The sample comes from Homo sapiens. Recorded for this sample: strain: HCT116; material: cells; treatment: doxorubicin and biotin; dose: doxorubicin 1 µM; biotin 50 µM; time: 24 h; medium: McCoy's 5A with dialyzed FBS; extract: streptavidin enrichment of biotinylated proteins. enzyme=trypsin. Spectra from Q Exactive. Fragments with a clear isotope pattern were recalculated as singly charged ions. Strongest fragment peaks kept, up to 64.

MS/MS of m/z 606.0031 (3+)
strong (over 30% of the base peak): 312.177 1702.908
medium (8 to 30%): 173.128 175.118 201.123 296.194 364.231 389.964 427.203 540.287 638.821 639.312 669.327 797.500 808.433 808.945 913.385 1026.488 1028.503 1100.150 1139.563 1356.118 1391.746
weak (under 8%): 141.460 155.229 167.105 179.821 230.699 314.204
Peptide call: ISLLLHLLEDELDHR
ID confidence: 99%
Alternative assignments: none
Modified residues: none
Formula: C81H134N22O25
Mass error: -0.9 ppm
Explained intensity: 72%
Cleavages seen: 11 of 14
Organism: Homo sapiens
Neutral mass: 1814.987 Da
Order taken from the database: L8-D10
Interpreted peaks:
1702.908,y14
312.177,y2
173.128,a2
638.821,y10(2+)
1026.488,y8
1139.563,y9
201.123,b2
808.433,y13(2+)
175.118,y1
427.203,y3
669.327,y5
540.287,y4
296.194,b3-H2O
364.231,internal LLH
314.204,b3